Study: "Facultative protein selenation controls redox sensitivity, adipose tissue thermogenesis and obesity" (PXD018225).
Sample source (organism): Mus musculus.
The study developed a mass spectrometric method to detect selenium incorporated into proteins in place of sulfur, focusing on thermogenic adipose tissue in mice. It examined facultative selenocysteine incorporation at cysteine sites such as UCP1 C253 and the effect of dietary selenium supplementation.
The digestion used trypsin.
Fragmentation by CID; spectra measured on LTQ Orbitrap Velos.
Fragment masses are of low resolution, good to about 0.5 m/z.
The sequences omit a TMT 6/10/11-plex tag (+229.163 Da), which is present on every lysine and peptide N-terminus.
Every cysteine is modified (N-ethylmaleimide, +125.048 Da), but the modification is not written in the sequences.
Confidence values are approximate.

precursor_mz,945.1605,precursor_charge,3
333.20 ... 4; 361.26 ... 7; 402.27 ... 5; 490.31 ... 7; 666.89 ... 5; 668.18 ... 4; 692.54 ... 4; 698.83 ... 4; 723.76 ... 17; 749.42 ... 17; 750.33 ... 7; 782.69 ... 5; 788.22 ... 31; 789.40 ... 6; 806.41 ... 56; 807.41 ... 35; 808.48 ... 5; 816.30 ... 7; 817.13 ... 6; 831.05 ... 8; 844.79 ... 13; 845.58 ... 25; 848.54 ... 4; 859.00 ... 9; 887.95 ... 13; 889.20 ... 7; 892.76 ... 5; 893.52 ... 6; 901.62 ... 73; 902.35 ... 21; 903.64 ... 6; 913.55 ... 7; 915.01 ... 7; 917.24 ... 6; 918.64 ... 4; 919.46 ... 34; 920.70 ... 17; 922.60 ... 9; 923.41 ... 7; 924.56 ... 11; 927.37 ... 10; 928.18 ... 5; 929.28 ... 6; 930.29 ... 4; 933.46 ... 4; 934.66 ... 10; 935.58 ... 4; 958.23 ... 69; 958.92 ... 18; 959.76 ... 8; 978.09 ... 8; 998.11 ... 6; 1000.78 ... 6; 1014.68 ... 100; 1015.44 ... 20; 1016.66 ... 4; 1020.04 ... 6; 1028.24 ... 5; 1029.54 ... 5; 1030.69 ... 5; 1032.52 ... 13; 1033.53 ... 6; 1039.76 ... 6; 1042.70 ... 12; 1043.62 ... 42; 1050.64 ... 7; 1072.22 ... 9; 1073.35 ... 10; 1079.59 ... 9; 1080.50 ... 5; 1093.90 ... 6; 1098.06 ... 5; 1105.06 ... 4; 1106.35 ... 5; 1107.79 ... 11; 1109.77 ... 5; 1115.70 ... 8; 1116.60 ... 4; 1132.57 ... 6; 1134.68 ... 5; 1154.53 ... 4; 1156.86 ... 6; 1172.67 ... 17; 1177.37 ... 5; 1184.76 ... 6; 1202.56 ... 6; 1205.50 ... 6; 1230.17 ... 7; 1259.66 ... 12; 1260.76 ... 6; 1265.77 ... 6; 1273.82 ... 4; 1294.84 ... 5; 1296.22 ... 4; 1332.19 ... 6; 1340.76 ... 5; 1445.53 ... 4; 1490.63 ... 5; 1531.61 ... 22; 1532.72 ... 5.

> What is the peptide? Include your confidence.
RDENVCNFLEGGLLIGGSDNK (99%)

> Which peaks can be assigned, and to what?
1014.68 = b15 2+; 901.62 = b13 2+; 958.23 = b14 2+; 806.41 = y6; 807.41 = y6 iso1; 919.46 = y7; 788.22 = b10 2+; 902.35 = y7-NH3; 1172.67 = b19 2+; 723.76 = b9 2+; 749.42 = y5; 844.79 = b12 2+; 1032.52 = y8; 1259.66 = y11; 490.31 = y2; 750.33 = y5 iso1; 1033.53 = y8 iso1; 1260.76 = y11 iso1; 1202.56 = y10

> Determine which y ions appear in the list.
y2, y5, y6, y7, y8, y10 and y11.

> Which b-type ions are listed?
b9, b10, b12, b13, b14, b15 and b19.